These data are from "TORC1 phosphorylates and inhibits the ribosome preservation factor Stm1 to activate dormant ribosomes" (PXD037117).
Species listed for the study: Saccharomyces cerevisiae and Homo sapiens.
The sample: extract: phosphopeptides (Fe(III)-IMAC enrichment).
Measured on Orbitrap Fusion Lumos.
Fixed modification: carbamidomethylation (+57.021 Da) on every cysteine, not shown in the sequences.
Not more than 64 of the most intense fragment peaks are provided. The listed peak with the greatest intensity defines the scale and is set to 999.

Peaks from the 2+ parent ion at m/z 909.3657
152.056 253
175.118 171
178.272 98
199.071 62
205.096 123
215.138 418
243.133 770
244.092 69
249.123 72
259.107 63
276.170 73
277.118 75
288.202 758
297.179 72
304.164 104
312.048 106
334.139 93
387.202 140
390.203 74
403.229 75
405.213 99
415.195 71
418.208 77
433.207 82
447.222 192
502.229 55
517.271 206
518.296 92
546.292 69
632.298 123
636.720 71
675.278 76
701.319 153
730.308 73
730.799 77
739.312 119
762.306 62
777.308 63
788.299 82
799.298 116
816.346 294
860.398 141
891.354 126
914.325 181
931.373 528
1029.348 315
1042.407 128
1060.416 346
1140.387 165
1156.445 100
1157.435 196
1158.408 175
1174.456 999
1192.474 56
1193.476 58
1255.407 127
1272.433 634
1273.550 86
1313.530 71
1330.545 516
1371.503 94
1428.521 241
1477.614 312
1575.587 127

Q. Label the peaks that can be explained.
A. 175.118 is y(1) | 288.202 is y(2) | 403.229 is y(3) | 517.271 is y(4) | 632.298 is y(5) | 799.298 is y(6) | 914.325 is y(7) | 1029.348 is y(8) | 1272.433 is y(10) | 636.720 is y(10) 2+ | 1371.503 is y(11) | 1428.521 is y(12) | 1575.587 is y(13) | 788.299 is y(13) 2+ | 243.133 is b(2) | 390.203 is b(3) | 447.222 is b(4) | 546.292 is b(5) | 701.319 is y(6)-H3PO4 | 816.346 is y(7)-H3PO4 | 931.373 is y(8)-H3PO4 | 1060.416 is y(9)-H3PO4 | 1140.387 is y(9)-H2O | 1174.456 is y(10)-H3PO4 | 1255.407 is y(10)-NH3 | 1330.545 is y(12)-H3PO4 | 1477.614 is y(13)-H3PO4 | 739.312 is y(13)-H3PO4 2+ | 215.138 is a(2) | 518.296 is a(5) | 205.096 is int(FG) | 244.092 is int(NE) | 249.123 is int(EF-CO) | 259.107 is int(EF-H2O) | 277.118 is int(EF) | 304.164 is int(FGV) | 334.139 is int(EFG) | 418.208 is int(FGVN) | 433.207 is int(EFGV)

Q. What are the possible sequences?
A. IEFGVNEDDS(ph)DNDIR, near certain